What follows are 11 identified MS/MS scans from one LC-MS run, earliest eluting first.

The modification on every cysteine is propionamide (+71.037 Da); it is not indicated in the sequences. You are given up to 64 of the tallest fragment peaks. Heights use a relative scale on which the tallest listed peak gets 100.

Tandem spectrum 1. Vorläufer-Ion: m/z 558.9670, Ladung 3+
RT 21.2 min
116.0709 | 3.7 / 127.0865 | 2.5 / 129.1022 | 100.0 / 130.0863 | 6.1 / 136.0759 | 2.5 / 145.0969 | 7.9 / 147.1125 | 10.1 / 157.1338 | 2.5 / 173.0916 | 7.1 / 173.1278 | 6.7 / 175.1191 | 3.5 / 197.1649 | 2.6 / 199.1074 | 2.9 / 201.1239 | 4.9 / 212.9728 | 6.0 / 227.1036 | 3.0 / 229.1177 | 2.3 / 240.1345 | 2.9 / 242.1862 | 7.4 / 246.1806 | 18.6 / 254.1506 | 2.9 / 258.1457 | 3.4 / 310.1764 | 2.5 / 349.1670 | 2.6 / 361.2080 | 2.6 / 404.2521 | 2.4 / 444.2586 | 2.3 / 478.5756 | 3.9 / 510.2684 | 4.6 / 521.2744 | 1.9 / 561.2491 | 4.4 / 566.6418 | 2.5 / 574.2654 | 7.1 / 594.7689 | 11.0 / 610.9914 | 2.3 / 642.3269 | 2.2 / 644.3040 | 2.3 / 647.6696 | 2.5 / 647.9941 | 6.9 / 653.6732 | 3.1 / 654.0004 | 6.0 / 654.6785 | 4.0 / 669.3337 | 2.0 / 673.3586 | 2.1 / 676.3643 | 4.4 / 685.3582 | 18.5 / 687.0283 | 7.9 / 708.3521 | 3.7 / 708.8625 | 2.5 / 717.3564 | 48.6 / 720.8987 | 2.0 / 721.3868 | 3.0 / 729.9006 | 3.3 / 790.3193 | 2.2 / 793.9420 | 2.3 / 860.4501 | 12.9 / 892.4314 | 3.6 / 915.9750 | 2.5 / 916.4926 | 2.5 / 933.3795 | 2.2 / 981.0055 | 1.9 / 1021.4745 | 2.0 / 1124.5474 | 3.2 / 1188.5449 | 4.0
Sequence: IKPGSM(ox)GKPSPAFDVK, 90%
Peak assignments: 129.10 y1-H2O+, 130.09 y1-NH3+, 147.11 y1+, 242.19 b2+, 246.18 y2+, 361.21 y3+, 478.58 y14+++, 521.27 y15+++, 574.27 int PGSM(ox)GK, 669.33 b7-H2O+, 676.36 y6+, 685.36 y14-CH4SO++, 708.35 y14-H2O++, 717.36 y14++, 860.45 y8+

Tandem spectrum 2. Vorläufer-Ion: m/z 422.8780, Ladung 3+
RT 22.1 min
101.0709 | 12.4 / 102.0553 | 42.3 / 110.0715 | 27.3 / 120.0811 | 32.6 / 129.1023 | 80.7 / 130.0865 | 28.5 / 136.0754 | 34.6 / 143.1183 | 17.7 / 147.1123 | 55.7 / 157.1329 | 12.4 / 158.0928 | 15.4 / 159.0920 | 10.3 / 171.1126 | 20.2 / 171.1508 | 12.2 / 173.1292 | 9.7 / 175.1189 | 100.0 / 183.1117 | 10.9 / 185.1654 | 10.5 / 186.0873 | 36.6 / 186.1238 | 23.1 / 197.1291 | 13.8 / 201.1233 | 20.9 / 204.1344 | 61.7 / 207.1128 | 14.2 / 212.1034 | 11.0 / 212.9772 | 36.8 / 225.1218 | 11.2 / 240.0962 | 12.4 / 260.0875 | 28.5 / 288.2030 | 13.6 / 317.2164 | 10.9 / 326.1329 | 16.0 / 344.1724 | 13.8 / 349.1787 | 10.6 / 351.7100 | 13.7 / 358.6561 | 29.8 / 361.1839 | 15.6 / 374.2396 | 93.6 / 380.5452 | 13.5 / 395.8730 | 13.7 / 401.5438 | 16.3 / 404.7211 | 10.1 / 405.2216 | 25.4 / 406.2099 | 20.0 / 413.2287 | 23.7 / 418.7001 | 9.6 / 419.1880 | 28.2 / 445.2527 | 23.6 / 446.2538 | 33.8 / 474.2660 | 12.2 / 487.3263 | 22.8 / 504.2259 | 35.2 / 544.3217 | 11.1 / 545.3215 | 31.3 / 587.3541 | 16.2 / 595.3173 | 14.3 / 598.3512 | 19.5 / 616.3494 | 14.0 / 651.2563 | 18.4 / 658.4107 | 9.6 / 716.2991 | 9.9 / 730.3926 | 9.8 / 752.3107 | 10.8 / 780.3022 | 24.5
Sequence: M(ox)RAEM(ox)ELGLGK, 99%
Peak assignments: 102.06 imm. E, 129.10 y1-H2O+, 130.09 y1-NH3+, 147.11 y1+, 186.12 y2-H2O+, 204.13 y2+, 317.22 y3+, 326.13 b5++, 374.24 y4+, 401.54 prec-CH4SO+++, 487.33 y5+, 504.23 b4+, 598.35 y6-H2O+, 651.26 b5+, 716.30 b6-CH4SO+, 752.31 a6+, 780.30 b6+

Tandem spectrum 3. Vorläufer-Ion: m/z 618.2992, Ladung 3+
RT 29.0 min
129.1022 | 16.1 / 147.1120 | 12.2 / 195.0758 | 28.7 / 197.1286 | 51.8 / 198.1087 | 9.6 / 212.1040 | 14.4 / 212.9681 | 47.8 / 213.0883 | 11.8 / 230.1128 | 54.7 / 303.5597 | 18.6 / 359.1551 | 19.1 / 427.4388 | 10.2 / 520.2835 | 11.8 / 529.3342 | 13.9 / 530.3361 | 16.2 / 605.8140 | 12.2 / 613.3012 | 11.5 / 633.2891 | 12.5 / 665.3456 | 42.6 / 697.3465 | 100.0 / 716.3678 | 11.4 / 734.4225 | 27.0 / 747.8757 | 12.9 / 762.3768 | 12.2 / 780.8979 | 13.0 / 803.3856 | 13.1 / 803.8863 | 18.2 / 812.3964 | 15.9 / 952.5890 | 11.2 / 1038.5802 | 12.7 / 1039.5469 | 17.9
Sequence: TQETPSAQM(ox)EGFLNRK, 90%
Peak assignments: 129.10 y1-H2O+, 147.11 y1+, 212.10 b2-H2O+, 213.09 b2-NH3+, 230.11 b2+, 359.16 b3+, 530.34 y4+, 665.35 y12-CH4SO++, 697.35 y12++, 734.42 y6+, 747.88 y13++, 803.39 y14-H2O++, 803.89 y14-NH3++, 812.40 y14++

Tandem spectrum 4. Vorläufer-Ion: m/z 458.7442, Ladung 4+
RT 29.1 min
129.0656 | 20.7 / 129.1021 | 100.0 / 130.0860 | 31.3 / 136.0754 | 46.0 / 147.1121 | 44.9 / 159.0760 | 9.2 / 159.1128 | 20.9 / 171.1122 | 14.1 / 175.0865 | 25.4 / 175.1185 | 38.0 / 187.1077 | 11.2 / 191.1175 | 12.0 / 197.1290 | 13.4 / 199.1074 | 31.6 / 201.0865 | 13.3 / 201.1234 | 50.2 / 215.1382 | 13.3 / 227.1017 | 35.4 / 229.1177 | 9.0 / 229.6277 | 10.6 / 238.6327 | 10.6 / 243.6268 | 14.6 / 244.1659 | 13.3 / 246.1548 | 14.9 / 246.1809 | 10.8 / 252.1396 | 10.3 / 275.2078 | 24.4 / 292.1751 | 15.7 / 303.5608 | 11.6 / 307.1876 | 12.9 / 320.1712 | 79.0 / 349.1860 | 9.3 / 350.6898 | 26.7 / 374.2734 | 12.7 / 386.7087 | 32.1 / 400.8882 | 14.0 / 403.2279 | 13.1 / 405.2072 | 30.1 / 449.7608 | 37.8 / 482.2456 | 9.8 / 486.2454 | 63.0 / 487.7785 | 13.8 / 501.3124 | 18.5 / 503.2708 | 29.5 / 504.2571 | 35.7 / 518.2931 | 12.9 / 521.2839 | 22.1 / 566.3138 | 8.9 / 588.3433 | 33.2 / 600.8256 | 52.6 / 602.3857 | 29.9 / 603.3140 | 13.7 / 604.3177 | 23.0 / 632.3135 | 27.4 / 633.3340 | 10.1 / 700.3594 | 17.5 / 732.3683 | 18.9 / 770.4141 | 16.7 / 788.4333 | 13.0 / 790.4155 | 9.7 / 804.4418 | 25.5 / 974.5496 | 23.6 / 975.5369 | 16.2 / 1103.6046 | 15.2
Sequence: RYPSQPEGDTVDLVKK, 99%
Peak assignments: 129.10 y1-H2O+, 130.09 y1-NH3+, 136.08 imm. Y, 147.11 y1+, 243.63 b4-H2O++, 275.21 y2+, 292.18 a2+, 320.17 b2+, 374.27 y3+, 400.89 y11+++, 486.25 b4-H2O+, 487.78 y9++, 504.26 b4+, 600.83 y11++, 602.39 y5+, 604.32 a5+, 632.31 b5+, 974.55 y9+

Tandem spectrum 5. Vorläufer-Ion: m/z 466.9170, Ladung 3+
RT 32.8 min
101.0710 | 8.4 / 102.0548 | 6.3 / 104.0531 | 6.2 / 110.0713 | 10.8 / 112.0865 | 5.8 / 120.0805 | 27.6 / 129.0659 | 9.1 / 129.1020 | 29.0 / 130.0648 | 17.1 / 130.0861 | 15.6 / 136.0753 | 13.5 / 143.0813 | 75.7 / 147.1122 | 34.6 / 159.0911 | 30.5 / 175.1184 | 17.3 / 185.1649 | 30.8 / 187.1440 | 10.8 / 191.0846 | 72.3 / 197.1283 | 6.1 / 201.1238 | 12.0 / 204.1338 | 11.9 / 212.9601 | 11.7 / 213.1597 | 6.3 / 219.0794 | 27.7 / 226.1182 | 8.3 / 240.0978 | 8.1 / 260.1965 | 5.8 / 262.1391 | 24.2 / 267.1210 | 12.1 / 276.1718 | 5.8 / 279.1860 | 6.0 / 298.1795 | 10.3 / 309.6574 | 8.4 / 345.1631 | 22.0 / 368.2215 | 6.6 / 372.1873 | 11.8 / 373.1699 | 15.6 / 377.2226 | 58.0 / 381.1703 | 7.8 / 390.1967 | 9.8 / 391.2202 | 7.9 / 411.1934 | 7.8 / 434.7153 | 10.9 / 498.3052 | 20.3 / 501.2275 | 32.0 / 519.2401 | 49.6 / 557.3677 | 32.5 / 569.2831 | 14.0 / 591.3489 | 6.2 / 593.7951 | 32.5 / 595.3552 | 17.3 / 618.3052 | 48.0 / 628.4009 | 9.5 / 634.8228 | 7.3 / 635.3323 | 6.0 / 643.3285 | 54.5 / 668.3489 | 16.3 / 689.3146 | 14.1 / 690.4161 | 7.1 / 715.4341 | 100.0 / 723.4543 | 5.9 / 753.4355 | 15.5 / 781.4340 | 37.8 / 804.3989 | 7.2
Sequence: IVREPWVEQDK, 99%
Peak assignments: 101.07 imm. Q, 102.05 imm. E, 112.09 imm. R-NH3, 129.10 y1-H2O+, 130.09 y1-NH3+, 147.11 y1+, 159.09 imm. W, 185.16 a2+, 213.16 b2+, 262.14 y2+, 298.18 b5++, 309.66 y5++, 372.19 y3-H2O+, 373.17 y3-NH3+, 390.20 y3+, 391.22 b6++, 498.31 b4+, 501.23 y4-H2O+, 519.24 y4+, 569.28 int REPW, 593.80 y9++, 595.36 b5+, 618.31 y5+, 643.33 y10++, 753.44 a6+, 781.43 b6+

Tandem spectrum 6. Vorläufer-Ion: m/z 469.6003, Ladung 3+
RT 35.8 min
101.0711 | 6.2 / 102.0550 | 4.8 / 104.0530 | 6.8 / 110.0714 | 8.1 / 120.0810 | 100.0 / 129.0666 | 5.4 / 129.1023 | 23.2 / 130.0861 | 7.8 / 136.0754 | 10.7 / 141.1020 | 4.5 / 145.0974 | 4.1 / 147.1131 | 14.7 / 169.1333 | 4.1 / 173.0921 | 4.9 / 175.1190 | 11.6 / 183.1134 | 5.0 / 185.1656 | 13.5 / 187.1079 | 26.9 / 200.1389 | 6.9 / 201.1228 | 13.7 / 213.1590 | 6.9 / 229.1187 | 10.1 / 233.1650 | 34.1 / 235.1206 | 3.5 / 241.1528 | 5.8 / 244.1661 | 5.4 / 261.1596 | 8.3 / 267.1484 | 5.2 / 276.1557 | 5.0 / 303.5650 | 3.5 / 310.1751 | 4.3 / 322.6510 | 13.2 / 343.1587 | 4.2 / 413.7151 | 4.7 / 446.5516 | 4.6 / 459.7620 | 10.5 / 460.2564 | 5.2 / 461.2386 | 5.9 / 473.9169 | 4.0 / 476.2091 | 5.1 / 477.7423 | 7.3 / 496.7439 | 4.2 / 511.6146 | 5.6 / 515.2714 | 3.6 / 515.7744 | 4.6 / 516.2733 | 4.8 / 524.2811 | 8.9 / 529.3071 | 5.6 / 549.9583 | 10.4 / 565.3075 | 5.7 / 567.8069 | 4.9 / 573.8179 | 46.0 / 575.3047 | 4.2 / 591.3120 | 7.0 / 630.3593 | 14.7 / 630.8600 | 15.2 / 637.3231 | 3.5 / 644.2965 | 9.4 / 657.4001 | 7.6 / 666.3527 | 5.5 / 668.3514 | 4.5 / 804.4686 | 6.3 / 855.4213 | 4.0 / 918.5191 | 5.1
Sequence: FLVENFKERPK, 90%
Peak assignments: 102.06 imm. E, 120.08 imm. F, 129.10 y1-H2O+, 130.09 y1-NH3+, 147.11 y1+, 185.17 int LV-CO, 201.12 int VE-CO, 213.16 int LV, 229.12 int VE, 233.17 a2+, 244.17 y2+, 261.16 b2+, 343.16 int VEN, 459.76 y7++, 515.77 y8-NH3++, 516.27 y8-NH3++ isotope, 524.28 y8++, 529.31 y4+, 565.31 y9-NH3++, 573.82 y9++, 630.36 y10++, 630.86 y10++ isotope, 657.40 y5+, 804.47 y6+, 918.52 y7+

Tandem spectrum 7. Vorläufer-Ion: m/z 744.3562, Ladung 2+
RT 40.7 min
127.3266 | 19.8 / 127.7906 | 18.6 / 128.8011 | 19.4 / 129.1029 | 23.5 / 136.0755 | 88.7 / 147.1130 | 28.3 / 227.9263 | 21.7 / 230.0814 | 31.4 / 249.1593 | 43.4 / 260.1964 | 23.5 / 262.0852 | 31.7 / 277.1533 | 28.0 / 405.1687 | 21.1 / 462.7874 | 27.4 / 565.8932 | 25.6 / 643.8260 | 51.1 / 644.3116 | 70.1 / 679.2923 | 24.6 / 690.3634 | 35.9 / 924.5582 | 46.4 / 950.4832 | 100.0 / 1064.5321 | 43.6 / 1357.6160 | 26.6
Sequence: LYM(ox)NPYAETELK, 99%
Peak assignments: 129.10 y1-H2O+, 136.08 imm. Y, 147.11 y1+, 249.16 a2+, 260.20 y2+, 262.09 int M(ox)N, 277.15 b2+, 679.29 y11-NH3++, 690.36 y6+, 950.48 y8+, 1064.53 y9+, 1357.62 y11-NH3+

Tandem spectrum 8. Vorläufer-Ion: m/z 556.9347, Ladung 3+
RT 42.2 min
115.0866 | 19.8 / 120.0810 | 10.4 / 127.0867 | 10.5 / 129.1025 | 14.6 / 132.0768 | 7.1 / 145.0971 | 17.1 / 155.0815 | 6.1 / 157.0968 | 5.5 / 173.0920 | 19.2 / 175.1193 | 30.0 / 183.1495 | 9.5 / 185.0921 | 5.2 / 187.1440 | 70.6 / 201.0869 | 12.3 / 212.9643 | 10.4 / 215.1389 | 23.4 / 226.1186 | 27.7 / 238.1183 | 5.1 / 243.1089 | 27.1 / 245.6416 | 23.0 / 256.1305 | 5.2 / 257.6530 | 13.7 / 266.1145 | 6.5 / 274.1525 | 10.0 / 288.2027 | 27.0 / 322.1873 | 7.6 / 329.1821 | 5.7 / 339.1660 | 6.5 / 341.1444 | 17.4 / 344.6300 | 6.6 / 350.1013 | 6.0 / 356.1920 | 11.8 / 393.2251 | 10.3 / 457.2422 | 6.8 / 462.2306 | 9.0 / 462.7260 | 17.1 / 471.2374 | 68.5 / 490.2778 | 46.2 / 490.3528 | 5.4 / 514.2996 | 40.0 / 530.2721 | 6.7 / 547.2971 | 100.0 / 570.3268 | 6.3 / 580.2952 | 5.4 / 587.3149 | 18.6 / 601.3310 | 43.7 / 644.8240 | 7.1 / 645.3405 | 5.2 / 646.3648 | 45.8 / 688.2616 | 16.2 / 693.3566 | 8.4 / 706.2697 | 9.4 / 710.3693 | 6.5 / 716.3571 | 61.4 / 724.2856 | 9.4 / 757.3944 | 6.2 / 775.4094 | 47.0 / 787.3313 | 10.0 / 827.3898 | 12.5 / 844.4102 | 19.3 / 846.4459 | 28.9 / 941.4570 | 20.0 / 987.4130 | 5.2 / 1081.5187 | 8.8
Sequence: ATTTSDM(ox)VAEVGPAFR, 99%
Peak assignments: 120.08 imm. F, 145.10 a2+, 155.08 b2-H2O+, 173.09 b2+, 175.12 y1+, 226.12 int GPA, 245.64 y4++, 256.13 b3-H2O+, 274.15 y5++, 322.19 y2+, 350.10 int SDM(ox), 393.23 y3+, 490.28 y4+, 530.27 y5-NH3+, 547.30 y5+, 646.36 y6+, 706.27 b7-H2O+, 724.29 b7+, 757.39 y7-H2O+, 775.41 y7+, 846.45 y8+
Probably co-isolated: TLNQLGTPQDSPELR/3 at m/z 556.96, with 215.14 b2+, 288.20 y2+, 329.18 b3+, 457.24 b4+, 514.30 y4+, 570.33 b5+, 601.33 y5+, 716.36 y6+, 844.41 y7+

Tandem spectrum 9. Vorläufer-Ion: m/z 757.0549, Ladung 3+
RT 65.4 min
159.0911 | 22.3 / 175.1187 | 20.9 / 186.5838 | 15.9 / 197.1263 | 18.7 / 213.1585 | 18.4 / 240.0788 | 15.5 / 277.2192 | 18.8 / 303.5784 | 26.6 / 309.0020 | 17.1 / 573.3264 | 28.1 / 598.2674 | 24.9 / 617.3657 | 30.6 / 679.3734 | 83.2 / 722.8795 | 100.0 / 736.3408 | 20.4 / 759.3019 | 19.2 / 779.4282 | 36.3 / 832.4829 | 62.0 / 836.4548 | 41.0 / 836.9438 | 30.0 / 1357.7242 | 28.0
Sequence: (pyro)-QKGDWNLSPDAEISKEILSR, 90%
Peak assignments: 159.09 imm. W, 175.12 y1+, 573.33 y10++, 598.27 b5+, 617.37 y5+, 679.37 y12++, 722.88 y13++, 779.43 y14++, 832.48 y7+, 836.45 y15++, 1357.72 y12+

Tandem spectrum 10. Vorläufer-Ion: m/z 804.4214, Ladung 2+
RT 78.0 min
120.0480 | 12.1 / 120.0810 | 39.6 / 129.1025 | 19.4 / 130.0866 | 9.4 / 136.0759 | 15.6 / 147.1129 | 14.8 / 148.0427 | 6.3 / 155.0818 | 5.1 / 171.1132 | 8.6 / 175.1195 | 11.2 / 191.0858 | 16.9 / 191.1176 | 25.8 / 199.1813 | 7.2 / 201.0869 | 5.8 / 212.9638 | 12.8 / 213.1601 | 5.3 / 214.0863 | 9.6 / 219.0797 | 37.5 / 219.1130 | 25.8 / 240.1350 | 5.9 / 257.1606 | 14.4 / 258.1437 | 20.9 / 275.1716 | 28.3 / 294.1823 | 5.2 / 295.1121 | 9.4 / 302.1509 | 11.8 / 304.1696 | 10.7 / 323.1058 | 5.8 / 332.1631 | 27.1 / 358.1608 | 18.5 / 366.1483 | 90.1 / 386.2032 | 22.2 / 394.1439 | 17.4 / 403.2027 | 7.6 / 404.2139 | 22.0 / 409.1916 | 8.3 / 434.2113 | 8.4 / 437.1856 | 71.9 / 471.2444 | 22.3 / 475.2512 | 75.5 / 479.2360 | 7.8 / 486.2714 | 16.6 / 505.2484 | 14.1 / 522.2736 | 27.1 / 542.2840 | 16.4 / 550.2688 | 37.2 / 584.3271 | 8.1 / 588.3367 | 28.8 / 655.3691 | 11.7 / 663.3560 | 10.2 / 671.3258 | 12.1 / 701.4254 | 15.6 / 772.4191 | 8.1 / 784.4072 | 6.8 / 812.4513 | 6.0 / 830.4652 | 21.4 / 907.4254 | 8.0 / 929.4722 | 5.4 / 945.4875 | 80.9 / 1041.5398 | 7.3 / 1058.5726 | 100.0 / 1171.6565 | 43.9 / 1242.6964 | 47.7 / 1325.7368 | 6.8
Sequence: AFM(ox)ALIDELIAEQK, 99%
Peak assignments: 120.08 imm. F, 129.10 y1-H2O+, 130.09 y1-NH3+, 147.11 y1+, 191.09 int M(ox)A-CO, 191.12 a2+, 201.09 int AE, 219.08 int M(ox)A, 219.11 b2+, 257.16 y2-H2O+, 258.14 y2-NH3+, 275.17 y2+, 295.11 int FM(ox), 302.15 b3-CH4SO+, 332.16 int M(ox)AL, 358.16 int IDE, 366.15 b3+, 386.20 y3-H2O+, 404.21 y3+, 409.19 a4+, 437.19 b4+, 471.24 int LIDE, 475.25 y4+, 479.24 int FM(ox)AL, 486.27 b5-CH4SO+, 522.27 a5+, 550.27 b5+, 588.34 y5+, 663.36 b6+, 701.43 y6+, 772.42 prec-CH4SO++, 812.45 y7-H2O+, 830.47 y7+, 907.43 b8+, 945.49 y8+, 1041.54 y9-NH3+, 1058.57 y9+, 1171.66 y10+, 1242.70 y11+, 1325.74 y12-CH4SO+

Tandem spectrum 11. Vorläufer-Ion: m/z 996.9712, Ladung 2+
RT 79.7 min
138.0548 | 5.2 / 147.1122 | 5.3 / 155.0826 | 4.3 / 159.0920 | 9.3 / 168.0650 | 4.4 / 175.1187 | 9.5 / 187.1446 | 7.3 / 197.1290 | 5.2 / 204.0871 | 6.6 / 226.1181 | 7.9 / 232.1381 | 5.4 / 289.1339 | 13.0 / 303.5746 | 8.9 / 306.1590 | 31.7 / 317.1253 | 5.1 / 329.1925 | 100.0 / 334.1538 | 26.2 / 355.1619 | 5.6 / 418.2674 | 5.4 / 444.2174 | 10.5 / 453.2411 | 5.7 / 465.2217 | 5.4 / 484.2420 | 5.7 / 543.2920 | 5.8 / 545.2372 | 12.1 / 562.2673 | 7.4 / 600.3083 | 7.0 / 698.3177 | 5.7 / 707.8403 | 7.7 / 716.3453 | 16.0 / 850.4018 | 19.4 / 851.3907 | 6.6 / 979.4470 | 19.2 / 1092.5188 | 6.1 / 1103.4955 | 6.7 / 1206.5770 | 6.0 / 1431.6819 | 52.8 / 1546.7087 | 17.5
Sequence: WFLDPQNLESYGVDPGR, 99%
Peak assignments: 155.08 int PG, 159.09 imm. W, 175.12 y1+, 226.12 int PQ, 232.14 y2+, 306.16 a2+, 329.19 y3+, 334.15 b2+, 444.22 y4+, 453.24 int PQNL, 543.29 y5+, 562.27 b4+, 600.31 y6+, 716.35 y13++, 850.40 y8+, 979.45 y9+, 1092.52 y10+, 1206.58 y11+, 1431.68 y13+, 1546.71 y14+

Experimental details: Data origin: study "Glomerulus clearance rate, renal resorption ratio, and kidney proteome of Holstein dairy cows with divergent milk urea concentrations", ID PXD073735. This one is from Bos taurus. Sample conditions: strain: German Holstein; material: kidney cortex and medulla; medium: total mixed ration, 15% crude protein. The protein sample was treated with trypsin for digestion. The mass spectrometer was Q Exactive HF.